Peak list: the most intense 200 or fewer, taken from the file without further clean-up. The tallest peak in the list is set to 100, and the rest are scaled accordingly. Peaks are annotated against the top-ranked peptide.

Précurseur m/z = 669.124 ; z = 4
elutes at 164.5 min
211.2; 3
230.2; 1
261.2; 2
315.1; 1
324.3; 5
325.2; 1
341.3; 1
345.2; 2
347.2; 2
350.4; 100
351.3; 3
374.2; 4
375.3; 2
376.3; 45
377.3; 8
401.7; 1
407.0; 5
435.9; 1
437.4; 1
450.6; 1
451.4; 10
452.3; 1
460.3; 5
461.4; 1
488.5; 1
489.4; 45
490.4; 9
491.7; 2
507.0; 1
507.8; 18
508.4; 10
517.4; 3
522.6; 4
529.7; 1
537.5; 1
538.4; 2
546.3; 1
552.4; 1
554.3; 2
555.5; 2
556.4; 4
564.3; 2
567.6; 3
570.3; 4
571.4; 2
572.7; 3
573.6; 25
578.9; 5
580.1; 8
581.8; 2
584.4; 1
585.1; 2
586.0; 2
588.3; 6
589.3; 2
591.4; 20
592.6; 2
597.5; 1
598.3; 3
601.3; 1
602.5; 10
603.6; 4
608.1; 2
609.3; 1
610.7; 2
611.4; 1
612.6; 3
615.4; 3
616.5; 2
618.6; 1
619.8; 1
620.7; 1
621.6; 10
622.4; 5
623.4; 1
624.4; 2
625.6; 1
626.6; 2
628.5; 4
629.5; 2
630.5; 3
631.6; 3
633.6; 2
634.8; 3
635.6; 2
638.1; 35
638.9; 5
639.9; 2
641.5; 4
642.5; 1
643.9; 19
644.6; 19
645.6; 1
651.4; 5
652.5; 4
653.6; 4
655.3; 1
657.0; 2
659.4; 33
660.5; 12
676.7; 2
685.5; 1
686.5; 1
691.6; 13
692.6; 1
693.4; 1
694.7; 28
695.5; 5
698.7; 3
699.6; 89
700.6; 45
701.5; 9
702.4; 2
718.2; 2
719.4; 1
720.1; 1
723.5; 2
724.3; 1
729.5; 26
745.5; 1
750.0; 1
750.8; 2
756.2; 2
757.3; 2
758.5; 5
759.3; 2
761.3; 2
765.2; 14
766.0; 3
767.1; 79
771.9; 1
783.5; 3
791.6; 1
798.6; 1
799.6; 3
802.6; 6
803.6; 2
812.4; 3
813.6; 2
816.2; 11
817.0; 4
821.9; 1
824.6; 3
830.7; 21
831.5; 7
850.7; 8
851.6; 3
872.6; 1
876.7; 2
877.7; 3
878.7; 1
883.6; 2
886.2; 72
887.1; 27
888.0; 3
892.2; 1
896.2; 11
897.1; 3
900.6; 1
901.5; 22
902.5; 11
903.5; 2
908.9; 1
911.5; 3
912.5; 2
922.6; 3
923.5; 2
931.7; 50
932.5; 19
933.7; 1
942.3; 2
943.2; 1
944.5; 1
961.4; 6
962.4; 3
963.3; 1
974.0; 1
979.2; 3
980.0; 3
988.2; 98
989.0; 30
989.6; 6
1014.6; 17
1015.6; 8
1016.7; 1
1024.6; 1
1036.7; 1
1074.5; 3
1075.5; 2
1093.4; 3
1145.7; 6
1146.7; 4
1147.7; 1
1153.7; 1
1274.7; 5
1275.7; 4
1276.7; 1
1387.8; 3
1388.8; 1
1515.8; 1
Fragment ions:
mz,ion
376.3,y1+
489.4,y2+
602.5,y3+
699.6,y4+
350.4,y4++
643.9,y9++
765.2,y11++
830.7,y12++
517.4,b3+
630.5,b4+
802.6,b6+
901.5,b7+
451.4,b7++
1014.6,b8+
507.8,b8++
1145.7,b9+
573.6,b9++
1274.7,b10+
638.1,b10++
1387.8,b11+
694.7,b11++
758.5,b12++
816.2,b13++
896.2,b14++
931.7,b15++
988.2,b16++
691.6,y10-H2O++
377.3,y1+ isotope
490.4,y2+ isotope
603.6,y3+ isotope
803.6,b6+ isotope
902.5,b7+ isotope
1015.6,b8+ isotope
1146.7,b9+ isotope
1275.7,b10+ isotope
1388.8,b11+ isotope
Shortlist:
1. [TMT6plex]-MGVLDGVLMELQDC[Carbamidomethyl]ALPLLK[TMT6plex], probability 0.99
Modified residues: a TMT 6/10/11-plex tag on the N-terminus, carbamidomethylation on C14 and a TMT 6/10/11-plex tag on K20
Molecular formula: C113[13C]8H207N25[15N]2O33S3
Theoretical neutral mass: 2672.4721 Da
Share of listed intensity explained: 50%
Stretches of unproven order: M1-V3, D5-G6

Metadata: The sample was obtained from Homo sapiens. Cleavage enzyme: trypsin. The measurements used Orbitrap Fusion Lumos as the mass spectrometer and CID for fragmentation. Fragment tolerance: 0.5 m/z.